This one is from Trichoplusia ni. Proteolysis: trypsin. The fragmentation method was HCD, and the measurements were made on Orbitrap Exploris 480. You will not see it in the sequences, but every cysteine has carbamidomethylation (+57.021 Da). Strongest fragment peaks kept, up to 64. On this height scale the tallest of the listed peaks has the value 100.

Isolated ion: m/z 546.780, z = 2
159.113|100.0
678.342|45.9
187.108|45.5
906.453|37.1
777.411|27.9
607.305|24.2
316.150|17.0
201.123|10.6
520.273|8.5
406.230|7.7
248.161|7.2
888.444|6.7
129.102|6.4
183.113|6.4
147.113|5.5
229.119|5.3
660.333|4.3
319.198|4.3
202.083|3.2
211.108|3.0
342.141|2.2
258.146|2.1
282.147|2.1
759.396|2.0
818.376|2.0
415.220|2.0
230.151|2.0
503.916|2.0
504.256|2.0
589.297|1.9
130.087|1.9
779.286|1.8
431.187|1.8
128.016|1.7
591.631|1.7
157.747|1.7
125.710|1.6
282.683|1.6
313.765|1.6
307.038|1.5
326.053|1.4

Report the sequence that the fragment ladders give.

Precursor record: m/z 546.780 | charge 2+ | neutral mass 1091.545 Da.

y ions in order from the C-terminus, measured from water plus a proton (19.018):
y1 147.113: +128.095 = K
y2 248.161: +101.048 = T
y3 319.198: +71.037 = A
y4 406.230: +87.032 = S
y5 520.273: +114.043 = N
y6 607.305: +87.032 = S
y7 678.342: +71.037 = A
y8 777.411: +99.069 = V
y9 906.453: +129.042 = E
Step from the last y ion to MH+: 186.10 = possibly S + V (order not shown)

b ladder from the N-terminus, baseline proton = 1.007:
b2 187.108: +186.101 = possibly S + V (order not shown)
b3 316.150: +129.042 = E
b4 415.220: +99.070 = V

Putting the steps together: [gap 186.101]EVASNSATK. This is not a full sequence.

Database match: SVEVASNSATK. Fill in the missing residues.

186.101 Da is SV, whose residues add up to 186.100.
Peptide mass: 1091.546 Da (calculated).

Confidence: 99%
Fragment annotation:
  129.10 y1-H2O
  130.09 y1-NH3
  147.11 y1
  159.11 a2
  187.11 b2
  201.12 internal VE-CO
  202.08 internal SN
  211.11 internal VE-H2O
  229.12 internal VE
  230.15 y2-H2O
  248.16 y2
  258.15 internal VAS
  316.15 b3
  319.20 y3
  406.23 y4
  415.22 b4
  520.27 y5
  589.30 y6-H2O
  607.31 y6
  660.33 y7-H2O
  678.34 y7
  759.40 y8-H2O
  777.41 y8
  888.44 y9-H2O
  906.45 y9